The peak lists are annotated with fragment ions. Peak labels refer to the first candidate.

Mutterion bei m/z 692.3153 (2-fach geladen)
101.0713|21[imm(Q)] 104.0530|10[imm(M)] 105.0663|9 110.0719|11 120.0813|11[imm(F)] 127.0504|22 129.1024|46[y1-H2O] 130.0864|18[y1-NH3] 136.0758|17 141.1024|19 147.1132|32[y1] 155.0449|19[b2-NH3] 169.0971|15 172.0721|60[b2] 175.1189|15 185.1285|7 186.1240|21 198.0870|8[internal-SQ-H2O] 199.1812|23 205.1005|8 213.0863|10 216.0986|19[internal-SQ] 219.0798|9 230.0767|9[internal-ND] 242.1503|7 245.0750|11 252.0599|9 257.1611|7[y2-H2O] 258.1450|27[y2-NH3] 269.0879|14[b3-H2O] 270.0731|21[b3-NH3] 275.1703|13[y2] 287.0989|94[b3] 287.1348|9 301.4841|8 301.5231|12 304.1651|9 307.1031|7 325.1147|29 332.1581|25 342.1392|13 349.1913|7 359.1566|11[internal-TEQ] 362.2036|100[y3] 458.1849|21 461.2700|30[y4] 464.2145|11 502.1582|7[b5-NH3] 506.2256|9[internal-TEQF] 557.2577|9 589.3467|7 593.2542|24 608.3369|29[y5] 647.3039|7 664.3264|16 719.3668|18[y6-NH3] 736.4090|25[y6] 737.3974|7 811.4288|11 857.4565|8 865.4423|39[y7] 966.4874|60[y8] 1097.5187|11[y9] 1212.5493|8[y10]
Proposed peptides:
  GNDMTEQFVSQK, probability 99%
Chemical formula: C57H90N16O22S
Theoretical neutral mass: 1382.6136 Da
Share of listed intensity explained: 63%
Measured neutral mass: 1382.616 Da

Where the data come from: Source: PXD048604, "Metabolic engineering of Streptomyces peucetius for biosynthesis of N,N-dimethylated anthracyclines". Species: Streptomyces peucetius subsp. caesius. The proteins underwent trypsin digestion. These are HCD spectra acquired on Q Exactive HF.